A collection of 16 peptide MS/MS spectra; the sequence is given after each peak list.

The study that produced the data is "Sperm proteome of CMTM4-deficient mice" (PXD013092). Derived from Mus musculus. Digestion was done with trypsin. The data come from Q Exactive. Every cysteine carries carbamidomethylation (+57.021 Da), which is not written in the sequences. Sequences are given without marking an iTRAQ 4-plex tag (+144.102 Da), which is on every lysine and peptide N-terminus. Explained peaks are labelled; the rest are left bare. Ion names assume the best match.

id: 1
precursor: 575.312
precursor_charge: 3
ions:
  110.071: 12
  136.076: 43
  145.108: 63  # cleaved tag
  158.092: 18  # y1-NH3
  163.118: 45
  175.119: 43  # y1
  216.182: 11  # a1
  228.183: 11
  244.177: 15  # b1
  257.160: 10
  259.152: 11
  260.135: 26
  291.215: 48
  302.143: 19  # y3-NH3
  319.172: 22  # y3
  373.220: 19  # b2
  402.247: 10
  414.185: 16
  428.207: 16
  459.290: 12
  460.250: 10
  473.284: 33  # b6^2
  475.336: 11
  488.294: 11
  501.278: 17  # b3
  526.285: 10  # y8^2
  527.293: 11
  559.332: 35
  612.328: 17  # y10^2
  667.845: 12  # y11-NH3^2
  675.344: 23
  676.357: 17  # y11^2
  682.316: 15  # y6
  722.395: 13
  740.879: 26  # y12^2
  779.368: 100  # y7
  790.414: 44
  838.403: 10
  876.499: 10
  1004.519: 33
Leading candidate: VEQATKPSFESGR (confidence 0.99)

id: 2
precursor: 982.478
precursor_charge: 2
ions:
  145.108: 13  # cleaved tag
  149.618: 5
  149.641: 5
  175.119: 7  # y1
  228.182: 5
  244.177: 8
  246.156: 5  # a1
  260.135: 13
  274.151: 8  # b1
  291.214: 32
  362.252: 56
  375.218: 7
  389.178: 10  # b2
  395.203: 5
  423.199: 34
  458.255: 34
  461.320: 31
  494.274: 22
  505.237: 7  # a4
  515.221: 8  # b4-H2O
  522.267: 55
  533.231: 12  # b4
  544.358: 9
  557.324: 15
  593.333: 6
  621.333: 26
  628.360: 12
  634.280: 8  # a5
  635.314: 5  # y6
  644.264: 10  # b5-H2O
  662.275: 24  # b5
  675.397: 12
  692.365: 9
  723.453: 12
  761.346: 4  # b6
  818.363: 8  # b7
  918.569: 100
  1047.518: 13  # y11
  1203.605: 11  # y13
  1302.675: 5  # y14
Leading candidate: EDGSEVGVGGAQVTGSNTR (confidence 0.99)

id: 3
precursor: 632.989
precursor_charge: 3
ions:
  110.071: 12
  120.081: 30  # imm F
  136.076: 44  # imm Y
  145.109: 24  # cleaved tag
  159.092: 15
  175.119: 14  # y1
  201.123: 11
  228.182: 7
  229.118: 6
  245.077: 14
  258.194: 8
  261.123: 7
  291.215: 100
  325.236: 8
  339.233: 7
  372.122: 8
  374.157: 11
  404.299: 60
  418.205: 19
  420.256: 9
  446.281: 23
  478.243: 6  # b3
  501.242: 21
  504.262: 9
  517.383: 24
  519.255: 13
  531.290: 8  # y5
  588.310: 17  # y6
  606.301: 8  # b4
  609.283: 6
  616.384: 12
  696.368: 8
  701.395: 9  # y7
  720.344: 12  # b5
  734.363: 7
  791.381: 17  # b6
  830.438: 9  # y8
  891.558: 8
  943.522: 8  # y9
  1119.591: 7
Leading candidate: DAFQNAYLELGGLGER (confidence 0.98)

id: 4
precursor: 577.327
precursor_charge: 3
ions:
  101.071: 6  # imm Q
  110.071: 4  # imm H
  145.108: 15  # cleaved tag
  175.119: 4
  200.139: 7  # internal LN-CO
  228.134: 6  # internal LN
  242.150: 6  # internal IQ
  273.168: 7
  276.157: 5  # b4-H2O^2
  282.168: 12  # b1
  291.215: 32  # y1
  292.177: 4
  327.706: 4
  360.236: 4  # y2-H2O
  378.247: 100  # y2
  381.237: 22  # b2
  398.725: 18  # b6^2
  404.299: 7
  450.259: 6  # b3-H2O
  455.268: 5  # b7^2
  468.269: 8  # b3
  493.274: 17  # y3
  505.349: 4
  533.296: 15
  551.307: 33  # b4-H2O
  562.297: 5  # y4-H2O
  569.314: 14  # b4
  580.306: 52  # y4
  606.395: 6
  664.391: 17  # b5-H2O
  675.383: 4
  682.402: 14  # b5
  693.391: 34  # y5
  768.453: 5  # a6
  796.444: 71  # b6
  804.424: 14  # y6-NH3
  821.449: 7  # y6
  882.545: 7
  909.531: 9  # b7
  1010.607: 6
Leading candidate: HVSTLNIQLSDSK (confidence 0.99)

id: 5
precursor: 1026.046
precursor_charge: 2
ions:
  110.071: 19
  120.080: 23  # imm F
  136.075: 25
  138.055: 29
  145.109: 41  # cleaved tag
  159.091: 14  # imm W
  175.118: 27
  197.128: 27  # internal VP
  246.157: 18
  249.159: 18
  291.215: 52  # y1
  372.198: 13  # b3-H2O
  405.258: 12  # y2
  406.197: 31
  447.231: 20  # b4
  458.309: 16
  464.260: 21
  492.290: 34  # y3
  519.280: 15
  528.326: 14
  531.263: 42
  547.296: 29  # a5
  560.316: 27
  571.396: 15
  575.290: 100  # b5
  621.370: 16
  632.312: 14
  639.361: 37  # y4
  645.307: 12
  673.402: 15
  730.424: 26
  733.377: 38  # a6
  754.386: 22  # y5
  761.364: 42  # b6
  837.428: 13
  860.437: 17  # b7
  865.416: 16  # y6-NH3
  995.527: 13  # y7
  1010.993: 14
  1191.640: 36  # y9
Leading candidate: SGTGQWVPVLQDFSNK (confidence 0.99)

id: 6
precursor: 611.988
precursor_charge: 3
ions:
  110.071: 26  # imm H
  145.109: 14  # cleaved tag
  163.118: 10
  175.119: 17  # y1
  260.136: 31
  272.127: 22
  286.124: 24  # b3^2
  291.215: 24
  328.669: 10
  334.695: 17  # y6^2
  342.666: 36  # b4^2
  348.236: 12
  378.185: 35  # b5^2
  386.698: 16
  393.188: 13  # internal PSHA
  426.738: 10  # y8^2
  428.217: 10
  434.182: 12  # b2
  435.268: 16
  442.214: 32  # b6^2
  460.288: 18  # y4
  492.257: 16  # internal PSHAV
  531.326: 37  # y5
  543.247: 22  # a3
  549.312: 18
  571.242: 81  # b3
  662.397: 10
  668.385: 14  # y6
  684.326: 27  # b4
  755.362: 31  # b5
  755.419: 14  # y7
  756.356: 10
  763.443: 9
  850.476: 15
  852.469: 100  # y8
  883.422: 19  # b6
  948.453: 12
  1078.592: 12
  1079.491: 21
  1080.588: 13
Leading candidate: ECHLAQVPSHAVVSR (confidence 0.99)

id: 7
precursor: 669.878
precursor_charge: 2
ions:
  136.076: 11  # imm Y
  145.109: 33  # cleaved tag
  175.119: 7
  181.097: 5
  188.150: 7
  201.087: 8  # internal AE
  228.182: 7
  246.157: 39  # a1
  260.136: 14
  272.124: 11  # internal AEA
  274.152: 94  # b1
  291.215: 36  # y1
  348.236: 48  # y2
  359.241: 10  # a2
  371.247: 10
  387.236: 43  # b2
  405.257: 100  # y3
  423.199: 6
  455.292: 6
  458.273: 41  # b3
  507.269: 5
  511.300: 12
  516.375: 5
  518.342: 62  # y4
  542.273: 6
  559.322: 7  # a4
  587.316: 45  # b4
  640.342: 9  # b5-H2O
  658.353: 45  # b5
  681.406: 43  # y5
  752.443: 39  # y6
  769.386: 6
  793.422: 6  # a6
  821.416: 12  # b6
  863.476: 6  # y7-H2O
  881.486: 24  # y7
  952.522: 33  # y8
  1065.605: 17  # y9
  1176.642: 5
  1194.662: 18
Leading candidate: EIAEAYLGGK (confidence 0.99)

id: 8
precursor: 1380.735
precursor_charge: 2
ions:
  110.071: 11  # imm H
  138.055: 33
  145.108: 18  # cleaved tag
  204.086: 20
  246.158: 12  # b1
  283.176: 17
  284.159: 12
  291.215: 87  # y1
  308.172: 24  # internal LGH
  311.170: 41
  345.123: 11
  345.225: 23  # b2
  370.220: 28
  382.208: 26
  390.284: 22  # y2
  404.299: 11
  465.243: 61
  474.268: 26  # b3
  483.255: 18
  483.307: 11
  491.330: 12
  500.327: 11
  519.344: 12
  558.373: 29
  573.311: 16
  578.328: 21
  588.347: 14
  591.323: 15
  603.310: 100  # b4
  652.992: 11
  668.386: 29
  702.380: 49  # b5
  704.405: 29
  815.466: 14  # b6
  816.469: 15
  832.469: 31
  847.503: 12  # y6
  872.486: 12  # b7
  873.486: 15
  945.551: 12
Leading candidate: TVEEVLGHFGVNESTGLSLEQVK (confidence 0.90)

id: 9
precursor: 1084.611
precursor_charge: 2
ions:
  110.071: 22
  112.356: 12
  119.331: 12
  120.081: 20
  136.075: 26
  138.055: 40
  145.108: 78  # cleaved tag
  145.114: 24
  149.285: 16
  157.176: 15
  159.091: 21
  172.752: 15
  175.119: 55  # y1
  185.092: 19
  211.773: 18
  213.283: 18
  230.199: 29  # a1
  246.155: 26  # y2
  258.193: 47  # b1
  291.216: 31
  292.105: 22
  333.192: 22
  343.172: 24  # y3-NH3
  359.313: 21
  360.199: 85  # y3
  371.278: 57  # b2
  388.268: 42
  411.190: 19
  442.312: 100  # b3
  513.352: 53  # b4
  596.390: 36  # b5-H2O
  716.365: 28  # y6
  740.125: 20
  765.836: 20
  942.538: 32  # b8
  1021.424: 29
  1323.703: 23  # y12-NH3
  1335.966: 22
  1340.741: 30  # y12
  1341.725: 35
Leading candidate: ILAATVDNANVLLQIDNAR (confidence 0.99)

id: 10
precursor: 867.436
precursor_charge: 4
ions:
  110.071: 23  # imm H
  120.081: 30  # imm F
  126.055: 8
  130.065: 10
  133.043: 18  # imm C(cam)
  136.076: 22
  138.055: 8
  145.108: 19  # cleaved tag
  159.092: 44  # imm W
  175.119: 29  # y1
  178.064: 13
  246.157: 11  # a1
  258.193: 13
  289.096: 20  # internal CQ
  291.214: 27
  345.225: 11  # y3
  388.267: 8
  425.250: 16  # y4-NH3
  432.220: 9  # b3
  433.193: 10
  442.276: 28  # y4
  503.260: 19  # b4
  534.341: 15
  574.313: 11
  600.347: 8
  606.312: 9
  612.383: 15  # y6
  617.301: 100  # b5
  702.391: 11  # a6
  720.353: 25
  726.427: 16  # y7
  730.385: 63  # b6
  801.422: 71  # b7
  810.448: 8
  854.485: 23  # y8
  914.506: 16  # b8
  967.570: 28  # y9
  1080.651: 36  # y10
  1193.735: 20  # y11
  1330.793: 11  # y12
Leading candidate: ETGANLAICQWGFDDEANHLLLQNGLPAVR (confidence 0.98)

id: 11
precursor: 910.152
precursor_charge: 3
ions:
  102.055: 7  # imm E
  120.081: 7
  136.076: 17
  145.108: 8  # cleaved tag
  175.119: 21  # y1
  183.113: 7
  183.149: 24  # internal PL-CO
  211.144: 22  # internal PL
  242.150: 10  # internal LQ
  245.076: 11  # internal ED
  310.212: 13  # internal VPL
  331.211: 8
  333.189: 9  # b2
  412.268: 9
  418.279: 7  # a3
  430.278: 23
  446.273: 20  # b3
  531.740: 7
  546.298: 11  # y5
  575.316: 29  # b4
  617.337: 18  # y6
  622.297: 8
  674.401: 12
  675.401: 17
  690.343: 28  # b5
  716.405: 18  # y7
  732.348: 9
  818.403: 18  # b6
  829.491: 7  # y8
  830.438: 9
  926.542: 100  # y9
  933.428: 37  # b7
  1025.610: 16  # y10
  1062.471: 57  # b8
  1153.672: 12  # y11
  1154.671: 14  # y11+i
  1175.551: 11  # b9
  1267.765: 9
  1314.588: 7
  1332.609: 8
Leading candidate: TSIEDQDELSSLLQVPLVAGTVNR (confidence 0.99)

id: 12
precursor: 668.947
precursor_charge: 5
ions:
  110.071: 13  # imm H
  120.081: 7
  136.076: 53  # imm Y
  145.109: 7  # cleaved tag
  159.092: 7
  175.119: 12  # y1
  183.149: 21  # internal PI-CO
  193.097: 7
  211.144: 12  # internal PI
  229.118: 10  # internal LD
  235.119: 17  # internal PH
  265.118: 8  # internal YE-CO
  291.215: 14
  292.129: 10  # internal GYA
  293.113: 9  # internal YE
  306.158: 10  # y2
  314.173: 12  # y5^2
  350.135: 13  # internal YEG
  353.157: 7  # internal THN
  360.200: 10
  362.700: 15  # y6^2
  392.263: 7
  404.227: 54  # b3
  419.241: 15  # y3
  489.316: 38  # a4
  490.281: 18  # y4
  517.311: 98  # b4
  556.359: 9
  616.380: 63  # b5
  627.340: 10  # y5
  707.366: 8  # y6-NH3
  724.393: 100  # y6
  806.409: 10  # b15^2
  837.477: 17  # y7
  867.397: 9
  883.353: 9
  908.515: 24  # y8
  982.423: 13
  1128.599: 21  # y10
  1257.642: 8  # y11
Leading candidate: TTGIVLDSGDGVTHNVPIYEGYALPHAIMR (confidence 0.90)

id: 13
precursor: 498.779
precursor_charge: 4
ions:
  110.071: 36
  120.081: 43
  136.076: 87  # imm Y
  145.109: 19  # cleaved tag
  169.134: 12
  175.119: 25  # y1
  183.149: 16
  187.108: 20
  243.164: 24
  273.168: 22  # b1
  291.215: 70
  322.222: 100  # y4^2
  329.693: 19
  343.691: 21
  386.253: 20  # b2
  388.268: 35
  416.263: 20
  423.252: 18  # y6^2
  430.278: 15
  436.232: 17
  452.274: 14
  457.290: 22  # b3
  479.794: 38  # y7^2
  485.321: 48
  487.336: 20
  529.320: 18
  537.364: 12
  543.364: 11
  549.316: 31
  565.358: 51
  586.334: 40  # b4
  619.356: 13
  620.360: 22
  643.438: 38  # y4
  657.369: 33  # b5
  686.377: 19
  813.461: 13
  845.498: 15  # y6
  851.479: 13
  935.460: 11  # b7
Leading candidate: QIAEAYDVLSDPVKR (confidence 0.99)

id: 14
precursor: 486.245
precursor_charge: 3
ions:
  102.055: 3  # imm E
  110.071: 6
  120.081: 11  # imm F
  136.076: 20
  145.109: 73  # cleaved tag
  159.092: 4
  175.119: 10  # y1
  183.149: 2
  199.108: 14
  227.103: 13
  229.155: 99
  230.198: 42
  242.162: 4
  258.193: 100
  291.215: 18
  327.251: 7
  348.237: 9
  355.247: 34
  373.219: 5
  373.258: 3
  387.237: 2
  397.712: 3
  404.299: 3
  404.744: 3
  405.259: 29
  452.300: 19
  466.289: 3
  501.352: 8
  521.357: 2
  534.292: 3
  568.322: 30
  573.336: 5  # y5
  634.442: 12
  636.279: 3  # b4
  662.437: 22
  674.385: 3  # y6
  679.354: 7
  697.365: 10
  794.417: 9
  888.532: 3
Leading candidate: TTCEFTGDILR (confidence 0.90)

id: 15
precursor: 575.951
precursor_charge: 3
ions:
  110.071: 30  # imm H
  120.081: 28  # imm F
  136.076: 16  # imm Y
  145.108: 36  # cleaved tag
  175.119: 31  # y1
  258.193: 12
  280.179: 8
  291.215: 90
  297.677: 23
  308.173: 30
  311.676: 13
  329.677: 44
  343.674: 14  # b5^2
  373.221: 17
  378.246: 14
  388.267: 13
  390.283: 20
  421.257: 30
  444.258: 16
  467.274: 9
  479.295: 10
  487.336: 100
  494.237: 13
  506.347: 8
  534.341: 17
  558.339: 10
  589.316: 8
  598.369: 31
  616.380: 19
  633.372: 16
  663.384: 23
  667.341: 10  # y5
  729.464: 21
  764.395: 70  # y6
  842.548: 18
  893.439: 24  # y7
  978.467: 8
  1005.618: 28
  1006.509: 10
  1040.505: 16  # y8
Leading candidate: VAM(ox)SHFEPSEYIR (confidence 0.90)

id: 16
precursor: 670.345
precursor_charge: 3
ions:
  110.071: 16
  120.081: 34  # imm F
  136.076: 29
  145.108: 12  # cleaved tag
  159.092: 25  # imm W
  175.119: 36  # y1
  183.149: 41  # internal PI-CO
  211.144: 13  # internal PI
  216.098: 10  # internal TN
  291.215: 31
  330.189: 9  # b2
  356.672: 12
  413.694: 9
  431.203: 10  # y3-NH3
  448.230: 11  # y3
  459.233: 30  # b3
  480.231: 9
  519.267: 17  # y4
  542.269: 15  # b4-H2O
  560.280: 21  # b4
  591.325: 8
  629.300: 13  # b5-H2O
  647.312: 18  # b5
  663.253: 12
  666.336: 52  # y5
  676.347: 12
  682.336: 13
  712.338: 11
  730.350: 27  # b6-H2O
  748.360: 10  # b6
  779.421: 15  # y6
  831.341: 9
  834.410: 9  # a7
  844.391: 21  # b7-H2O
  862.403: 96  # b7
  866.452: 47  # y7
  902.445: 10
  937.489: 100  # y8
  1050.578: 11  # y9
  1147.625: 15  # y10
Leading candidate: GQETSTNPIASIFAWSR (confidence 0.99)